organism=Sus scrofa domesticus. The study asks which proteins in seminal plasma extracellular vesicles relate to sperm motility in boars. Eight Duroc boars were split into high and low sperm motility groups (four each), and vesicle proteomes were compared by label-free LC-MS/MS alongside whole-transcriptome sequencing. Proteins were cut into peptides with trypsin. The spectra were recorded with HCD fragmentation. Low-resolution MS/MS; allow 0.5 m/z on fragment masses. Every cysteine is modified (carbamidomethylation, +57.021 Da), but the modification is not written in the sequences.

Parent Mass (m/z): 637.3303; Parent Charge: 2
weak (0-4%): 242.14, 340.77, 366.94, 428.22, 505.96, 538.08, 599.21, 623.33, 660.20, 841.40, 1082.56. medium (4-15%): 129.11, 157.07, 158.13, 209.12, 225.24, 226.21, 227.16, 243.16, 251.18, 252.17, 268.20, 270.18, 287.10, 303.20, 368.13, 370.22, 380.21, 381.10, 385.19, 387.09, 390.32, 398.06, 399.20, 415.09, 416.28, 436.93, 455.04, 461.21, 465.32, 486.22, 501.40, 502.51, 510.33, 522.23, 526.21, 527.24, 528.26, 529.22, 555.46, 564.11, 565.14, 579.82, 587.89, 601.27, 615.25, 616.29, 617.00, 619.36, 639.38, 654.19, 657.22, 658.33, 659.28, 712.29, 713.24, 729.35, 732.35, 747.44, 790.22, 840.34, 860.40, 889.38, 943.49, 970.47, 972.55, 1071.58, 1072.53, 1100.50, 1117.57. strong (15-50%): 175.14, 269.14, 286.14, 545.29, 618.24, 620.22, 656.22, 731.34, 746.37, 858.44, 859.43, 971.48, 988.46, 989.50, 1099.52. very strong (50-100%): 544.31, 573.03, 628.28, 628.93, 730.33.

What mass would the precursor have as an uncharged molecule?
Evaluating 2 × (m/z − 1.00728) gives 1272.646 Da.

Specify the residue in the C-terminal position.
R = arginine.

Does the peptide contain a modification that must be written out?
None.

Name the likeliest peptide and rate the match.
* ERELSDQIQR (0.99)

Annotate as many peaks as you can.
- 157.07: y1-H2O+
- 158.13: y1-NH3+
- 175.14: y1+
- 268.20: b2-H2O+
- 269.14: b2-NH3+
- 286.14: b2+
- 303.20: y2+
- 415.09: b3+
- 416.28: y3+
- 510.33: b4-H2O+
- 526.21: y4-H2O+
- 528.26: b4+
- 544.31: y4+
- 545.29: y4+ isotope
- 573.03: y9++
- 615.25: b5+
- 628.28: parent-H2O++
- 659.28: y5+
- 660.20: y5+ isotope
- 712.29: b6-H2O+
- 729.35: y6-NH3+
- 730.33: b6+
- 731.34: b6+ isotope
- 746.37: y6+
- 747.44: y6+ isotope
- 840.34: b7-H2O+
- 858.44: b7+
- 859.43: y7+
- 860.40: y7+ isotope
- 943.49: a8+
- 970.47: y8-H2O+
- 971.48: b8+
- 972.55: b8+ isotope
- 988.46: y8+
- 989.50: y8+ isotope
- 1071.58: a9+
- 1082.56: b9-NH3+
- 1099.52: b9+
- 1100.50: b9+ isotope

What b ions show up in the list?
b2, b3, b4, b5, b6, b7, b8 and b9.

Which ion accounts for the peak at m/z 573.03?
What appears at m/z 573.03 is y9++, namely the last 9 residues (RELSDQIQR), charge 2+.